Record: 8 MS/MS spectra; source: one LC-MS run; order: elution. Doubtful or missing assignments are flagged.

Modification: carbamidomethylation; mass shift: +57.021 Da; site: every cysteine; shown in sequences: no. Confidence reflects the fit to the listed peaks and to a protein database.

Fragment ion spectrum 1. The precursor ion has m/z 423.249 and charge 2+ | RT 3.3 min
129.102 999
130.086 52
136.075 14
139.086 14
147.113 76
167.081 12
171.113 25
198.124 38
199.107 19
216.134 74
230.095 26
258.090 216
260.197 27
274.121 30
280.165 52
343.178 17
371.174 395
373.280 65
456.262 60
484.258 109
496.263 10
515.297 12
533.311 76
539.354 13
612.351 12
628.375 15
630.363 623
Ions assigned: 147.113 -> y_1; 260.197 -> y_2; 373.280 -> y_3; 533.311 -> y_4; 630.363 -> y_5; 216.134 -> b_2; 129.102 -> y_1-H2O; 130.086 -> y_1-NH3; 515.297 -> y_4-H2O; 198.124 -> b_2-H2O; 199.107 -> b_2-NH3; 371.174 -> int PCL; 484.258 -> int PCLI
Suggested sequence: SKPCLIK (confidence 0.99)
Matched intensity: 83%
Measured neutral mass: 844.483 Da

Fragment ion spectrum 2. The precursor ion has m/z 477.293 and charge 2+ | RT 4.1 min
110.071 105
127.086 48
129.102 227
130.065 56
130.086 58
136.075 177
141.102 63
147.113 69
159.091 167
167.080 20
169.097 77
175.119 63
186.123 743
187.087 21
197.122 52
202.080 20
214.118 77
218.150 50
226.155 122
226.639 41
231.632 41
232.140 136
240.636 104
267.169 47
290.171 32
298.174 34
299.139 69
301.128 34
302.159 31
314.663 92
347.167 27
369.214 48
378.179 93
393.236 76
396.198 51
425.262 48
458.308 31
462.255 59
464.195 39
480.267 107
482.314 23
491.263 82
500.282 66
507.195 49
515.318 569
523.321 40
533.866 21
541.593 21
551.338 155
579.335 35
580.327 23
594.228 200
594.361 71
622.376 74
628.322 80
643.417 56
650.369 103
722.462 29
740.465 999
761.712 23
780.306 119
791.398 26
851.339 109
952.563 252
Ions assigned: 147.113 -> y_1; 218.150 -> y_2; 515.318 -> y_5; 643.417 -> y_6; 740.465 -> y_7; 214.118 -> b_2; 129.102 -> y_1-H2O; 130.086 -> y_1-NH3; 722.462 -> y_7-H2O; 186.123 -> a_2; 298.174 -> int PSL; 369.214 -> int PSLA; 523.321 -> int PKPSL; 594.361 -> int PKPSLA
Suggested sequence: NVPKPSLAK (confidence 0.98)
Matched intensity: 46%
Measured neutral mass: 952.571 Da

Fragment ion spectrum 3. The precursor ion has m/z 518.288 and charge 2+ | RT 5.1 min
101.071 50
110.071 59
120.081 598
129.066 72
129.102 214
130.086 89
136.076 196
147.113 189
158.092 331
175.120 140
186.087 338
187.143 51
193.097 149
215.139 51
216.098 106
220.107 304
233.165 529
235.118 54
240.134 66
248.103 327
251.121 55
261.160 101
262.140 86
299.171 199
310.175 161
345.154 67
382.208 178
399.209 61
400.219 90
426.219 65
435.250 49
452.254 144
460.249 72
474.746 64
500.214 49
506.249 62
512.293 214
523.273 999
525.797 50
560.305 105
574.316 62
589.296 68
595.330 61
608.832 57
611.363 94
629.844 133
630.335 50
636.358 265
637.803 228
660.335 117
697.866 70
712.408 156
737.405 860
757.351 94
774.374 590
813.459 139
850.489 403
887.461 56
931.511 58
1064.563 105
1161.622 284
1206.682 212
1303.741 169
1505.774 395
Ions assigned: 175.120 -> y_1; 426.219 -> y_3; 523.273 -> y_4; 262.140 -> y_4²⁺; 636.358 -> y_5; 737.405 -> y_6; 850.489 -> y_7; 186.087 -> b_2; 299.171 -> b_3; 400.219 -> b_4; 506.249 -> y_4-NH3; 382.208 -> b_4-H2O; 158.092 -> a_2; 110.071 -> immonium H
Suggested sequence: NALTLPHNR (confidence 0.99)
Matched intensity: 35%
Measured neutral mass: 1034.561 Da

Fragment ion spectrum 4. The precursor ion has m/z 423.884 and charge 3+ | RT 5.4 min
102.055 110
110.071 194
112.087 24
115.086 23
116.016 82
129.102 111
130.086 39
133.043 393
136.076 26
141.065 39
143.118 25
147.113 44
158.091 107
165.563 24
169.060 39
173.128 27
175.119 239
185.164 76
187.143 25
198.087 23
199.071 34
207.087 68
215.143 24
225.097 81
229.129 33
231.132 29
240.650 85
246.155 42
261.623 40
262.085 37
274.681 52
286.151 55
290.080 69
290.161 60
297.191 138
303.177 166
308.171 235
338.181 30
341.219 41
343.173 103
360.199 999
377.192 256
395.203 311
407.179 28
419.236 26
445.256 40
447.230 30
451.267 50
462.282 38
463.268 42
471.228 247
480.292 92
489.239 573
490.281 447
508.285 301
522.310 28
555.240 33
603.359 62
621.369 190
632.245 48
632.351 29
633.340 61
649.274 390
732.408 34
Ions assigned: 175.119 -> y_1; 246.155 -> y_2; 303.177 -> y_3; 360.199 -> y_4; 489.239 -> y_5; 649.274 -> y_6; 308.171 -> b_3; 395.203 -> b_4; 508.285 -> b_5; 621.369 -> b_6; 158.091 -> y_1-NH3; 229.129 -> y_2-NH3; 286.151 -> y_3-NH3; 343.173 -> y_4-NH3; 471.228 -> y_5-H2O; 632.245 -> y_6-NH3; 290.161 -> b_3-H2O; 377.192 -> b_4-H2O; 490.281 -> b_5-H2O; 603.359 -> b_6-H2O; 143.118 -> a_2; 480.292 -> a_5; 207.087 -> int HS-H2O; 225.097 -> int HS; 262.085 -> int CE-CO; 290.080 -> int CE; 338.181 -> int HSL; 451.267 -> int HSLL; 102.055 -> immonium E; 110.071 -> immonium H; 112.087 -> immonium R-NH3; 133.043 -> immonium C(cam)
Suggested sequence: AVHSLLCEGGAR (confidence 0.99)
Matched intensity: 81%
Measured neutral mass: 1268.630 Da

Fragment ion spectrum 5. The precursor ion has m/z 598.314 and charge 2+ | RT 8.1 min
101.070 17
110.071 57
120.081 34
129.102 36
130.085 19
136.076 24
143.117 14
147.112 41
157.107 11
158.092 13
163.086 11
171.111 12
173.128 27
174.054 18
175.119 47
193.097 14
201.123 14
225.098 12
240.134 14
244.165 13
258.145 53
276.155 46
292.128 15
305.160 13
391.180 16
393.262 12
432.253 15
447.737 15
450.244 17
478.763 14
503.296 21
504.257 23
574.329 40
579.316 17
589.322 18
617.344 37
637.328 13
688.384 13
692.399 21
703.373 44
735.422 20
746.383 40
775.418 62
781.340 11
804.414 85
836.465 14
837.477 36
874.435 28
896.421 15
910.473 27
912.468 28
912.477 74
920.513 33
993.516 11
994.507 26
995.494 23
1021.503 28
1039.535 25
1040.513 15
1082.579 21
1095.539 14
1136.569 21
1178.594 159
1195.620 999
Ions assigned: 175.119 -> y_1; 450.244 -> y_3; 910.473 -> y_7; 1039.535 -> y_8; 504.257 -> b_4; 617.344 -> b_5; 746.383 -> b_6; 874.435 -> b_7; 1021.503 -> b_8; 157.107 -> y_1-H2O; 158.092 -> y_1-NH3; 305.160 -> y_2-NH3; 993.516 -> a_8; 1195.620 -> prec; 101.070 -> immonium Q; 120.081 -> immonium F
Suggested sequence: REAFLEQFR (confidence 0.90)
Matched intensity: 50%
Measured neutral mass: 1194.613 Da

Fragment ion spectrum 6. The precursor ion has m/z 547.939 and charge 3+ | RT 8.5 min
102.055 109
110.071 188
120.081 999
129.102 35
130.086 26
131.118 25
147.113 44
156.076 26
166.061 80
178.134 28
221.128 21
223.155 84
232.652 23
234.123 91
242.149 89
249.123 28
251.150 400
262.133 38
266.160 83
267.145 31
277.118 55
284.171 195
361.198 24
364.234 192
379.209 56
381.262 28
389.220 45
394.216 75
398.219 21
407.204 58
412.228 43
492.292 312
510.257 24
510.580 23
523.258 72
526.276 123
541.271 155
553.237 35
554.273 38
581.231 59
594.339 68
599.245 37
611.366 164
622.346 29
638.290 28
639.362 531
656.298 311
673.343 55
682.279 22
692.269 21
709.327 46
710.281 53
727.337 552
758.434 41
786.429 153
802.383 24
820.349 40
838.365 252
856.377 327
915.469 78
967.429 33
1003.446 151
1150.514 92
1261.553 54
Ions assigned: 147.113 -> y_1; 284.171 -> y_2; 412.228 -> y_3; 541.271 -> y_4; 656.298 -> y_5; 727.337 -> y_6; 856.377 -> y_7; 1003.446 -> y_8; 1150.514 -> y_9; 251.150 -> b_2; 364.234 -> b_3; 492.292 -> b_4; 639.362 -> b_5; 786.429 -> b_6; 915.469 -> b_7; 129.102 -> y_1-H2O; 130.086 -> y_1-NH3; 266.160 -> y_2-H2O; 267.145 -> y_2-NH3; 394.216 -> y_3-H2O; 523.258 -> y_4-H2O; 262.133 -> y_4-H2O²⁺; 638.290 -> y_5-H2O; 709.327 -> y_6-H2O; 838.365 -> y_7-H2O; 1261.553 -> y_10-NH3; 223.155 -> a_2; 611.366 -> a_5; 758.434 -> a_6; 242.149 -> int IQ; 249.123 -> int FE-CO; 277.118 -> int FE; 379.209 -> int HIQ; 389.220 -> int IQF; 526.276 -> int HIQF; 102.055 -> immonium E; 110.071 -> immonium H; 120.081 -> immonium F
Suggested sequence: LHIQFFEADEQHK (confidence 0.99)
Matched intensity: 86%
Measured neutral mass: 1640.795 Da

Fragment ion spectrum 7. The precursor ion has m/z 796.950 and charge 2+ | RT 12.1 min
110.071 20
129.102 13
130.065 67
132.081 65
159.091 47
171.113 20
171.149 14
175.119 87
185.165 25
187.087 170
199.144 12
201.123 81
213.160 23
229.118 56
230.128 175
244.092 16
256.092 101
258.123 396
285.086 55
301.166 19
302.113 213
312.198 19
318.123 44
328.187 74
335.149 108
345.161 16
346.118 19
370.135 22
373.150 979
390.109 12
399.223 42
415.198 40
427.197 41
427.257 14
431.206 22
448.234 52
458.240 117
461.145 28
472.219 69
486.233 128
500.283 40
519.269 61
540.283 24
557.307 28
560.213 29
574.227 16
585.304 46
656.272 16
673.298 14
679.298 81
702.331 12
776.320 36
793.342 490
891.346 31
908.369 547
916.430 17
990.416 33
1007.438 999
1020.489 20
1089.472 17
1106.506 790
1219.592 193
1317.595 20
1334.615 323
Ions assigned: 500.283 -> y_5; 312.198 -> b_3; 129.102 -> y_1-H2O; 171.113 -> a_2; 110.071 -> immonium H; 159.091 -> immonium W
Suggested sequence: TPIIWFHVVPAANK (confidence 0.50); alternatively other (confidence 0.50)
Measured neutral mass: 1591.885 Da

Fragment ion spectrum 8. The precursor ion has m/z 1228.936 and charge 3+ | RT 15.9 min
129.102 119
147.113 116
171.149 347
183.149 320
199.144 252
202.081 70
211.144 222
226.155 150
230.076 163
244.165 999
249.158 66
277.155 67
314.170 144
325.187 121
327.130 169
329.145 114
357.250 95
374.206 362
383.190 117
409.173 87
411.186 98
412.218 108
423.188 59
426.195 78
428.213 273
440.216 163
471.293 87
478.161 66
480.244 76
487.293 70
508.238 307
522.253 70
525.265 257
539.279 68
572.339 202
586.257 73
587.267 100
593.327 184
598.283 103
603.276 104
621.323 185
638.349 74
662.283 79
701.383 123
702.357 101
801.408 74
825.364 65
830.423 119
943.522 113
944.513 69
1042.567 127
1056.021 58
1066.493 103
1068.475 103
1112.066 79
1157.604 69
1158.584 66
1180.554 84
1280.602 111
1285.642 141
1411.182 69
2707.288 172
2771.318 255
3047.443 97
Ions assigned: 147.113 -> y_1; 244.165 -> y_2; 357.250 -> y_3; 471.293 -> y_4; 572.339 -> y_5; 701.383 -> y_6; 830.423 -> y_7; 1042.567 -> y_9; 1157.604 -> y_10; 1112.066 -> y_20²⁺; 2771.318 -> y_26; 3047.443 -> y_28; 199.144 -> b_2; 314.170 -> b_3; 428.213 -> b_4; 525.265 -> b_5; 638.349 -> b_6; 801.408 -> b_7; 129.102 -> y_1-H2O; 226.155 -> y_2-H2O; 2707.288 -> y_26-CH4SO; 411.186 -> b_4-NH3; 508.238 -> b_5-NH3; 621.323 -> b_6-NH3; 171.149 -> a_2; 183.149 -> int PI-CO; 202.081 -> int DN-CO; 211.144 -> int PI; 230.076 -> int DN; 249.158 -> int IY-CO; 277.155 -> int IY; 325.187 -> int NPI; 327.130 -> int DNP; 329.145 -> int VDN; 374.206 -> int PIY; 426.195 -> int VDNP; 440.216 -> int DNPI; 487.293 -> int PIYL
Suggested sequence: VVDNPIYLSDM[Oxidation]GAALTGAESHELQDVLEETNIPK (confidence 0.99)
Matched intensity: 74%
Measured neutral mass: 3683.786 Da

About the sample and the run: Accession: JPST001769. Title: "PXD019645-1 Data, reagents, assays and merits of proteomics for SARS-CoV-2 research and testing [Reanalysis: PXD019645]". Protease: trypsin. Recorded on Orbitrap Fusion Lumos.